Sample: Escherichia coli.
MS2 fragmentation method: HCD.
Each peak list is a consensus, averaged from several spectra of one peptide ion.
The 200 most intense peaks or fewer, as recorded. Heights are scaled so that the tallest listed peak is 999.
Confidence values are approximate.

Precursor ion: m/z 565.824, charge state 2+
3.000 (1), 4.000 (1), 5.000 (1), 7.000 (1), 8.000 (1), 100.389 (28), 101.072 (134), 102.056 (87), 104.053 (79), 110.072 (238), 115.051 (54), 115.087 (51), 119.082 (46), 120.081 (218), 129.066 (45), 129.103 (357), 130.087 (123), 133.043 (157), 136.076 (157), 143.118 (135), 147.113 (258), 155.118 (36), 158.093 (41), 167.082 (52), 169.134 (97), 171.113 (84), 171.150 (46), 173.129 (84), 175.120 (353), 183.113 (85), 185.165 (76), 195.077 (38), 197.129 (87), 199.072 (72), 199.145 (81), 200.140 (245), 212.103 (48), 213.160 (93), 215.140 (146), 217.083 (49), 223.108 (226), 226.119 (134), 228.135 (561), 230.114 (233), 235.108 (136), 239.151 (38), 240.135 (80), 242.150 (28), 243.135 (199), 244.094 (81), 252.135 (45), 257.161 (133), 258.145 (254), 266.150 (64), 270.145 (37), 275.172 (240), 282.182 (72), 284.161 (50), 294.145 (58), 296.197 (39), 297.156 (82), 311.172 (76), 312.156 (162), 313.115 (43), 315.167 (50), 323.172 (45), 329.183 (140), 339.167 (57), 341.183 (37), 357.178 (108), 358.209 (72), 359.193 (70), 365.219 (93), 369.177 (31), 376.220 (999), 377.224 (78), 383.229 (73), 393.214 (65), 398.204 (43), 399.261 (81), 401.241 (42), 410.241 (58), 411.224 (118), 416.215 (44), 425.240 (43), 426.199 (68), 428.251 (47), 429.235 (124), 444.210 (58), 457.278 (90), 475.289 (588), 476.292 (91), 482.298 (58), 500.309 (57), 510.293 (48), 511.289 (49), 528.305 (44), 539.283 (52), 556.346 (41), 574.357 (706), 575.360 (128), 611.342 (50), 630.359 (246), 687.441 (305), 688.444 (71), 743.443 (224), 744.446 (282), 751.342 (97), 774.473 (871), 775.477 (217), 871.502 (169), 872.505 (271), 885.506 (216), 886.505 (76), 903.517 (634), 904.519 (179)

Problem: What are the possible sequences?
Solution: GGIESIVVTQK
How sure: near certain

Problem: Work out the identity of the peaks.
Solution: 147.113: y_1 | 275.172: y_2 | 376.220: y_3 | 475.289: y_4 | 574.357: y_5 | 687.441: y_6 | 774.473: y_7 | 903.517: y_8 | 115.051: b_2 | 228.135: b_3 | 357.178: b_4 | 444.210: b_5 | 129.103: y_1-H2O | 130.087: y_1-NH3 | 257.161: y_2-H2O | 258.145: y_2-NH3 | 358.209: y_3-H2O | 359.193: y_3-NH3 | 457.278: y_4-H2O | 556.346: y_5-H2O | 885.506: y_8-H2O | 528.305: y_10-H2O²⁺ | 339.167: b_4-H2O | 426.199: b_5-H2O | 539.283: b_6-H2O | 200.140: a_3 | 329.183: a_4 | 416.215: a_5 | 143.118: internal GI-CO | 171.113: internal GI | 171.150: internal VV-CO | 185.165: internal IV-CO | 199.072: internal ES-H2O | 199.145: internal VV | 212.103: internal TQ-H2O | 213.160: internal IV | 215.140: internal IE-CO | 217.083: internal ES | 230.114: internal TQ | 243.135: internal IE | 399.261: internal SIVV | 428.251: internal VVTQ | 429.235: internal ESIV | 101.072: imm Q | 102.056: imm E | 377.224: y_3 iso1 | 476.292: y_4 iso1 | 575.360: y_5 iso1 | 688.444: y_6 iso1 | 775.477: y_7 iso1 | 886.505: y_8-H2O iso1 | 904.519: y_8 iso1

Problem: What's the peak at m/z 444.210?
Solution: The peak at m/z 444.210 comes from b_5, that is, the first 5 residues (GGIES), charge 1+.

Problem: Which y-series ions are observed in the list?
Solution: y1, y2, y3, y4, y5, y6, y7 and y8.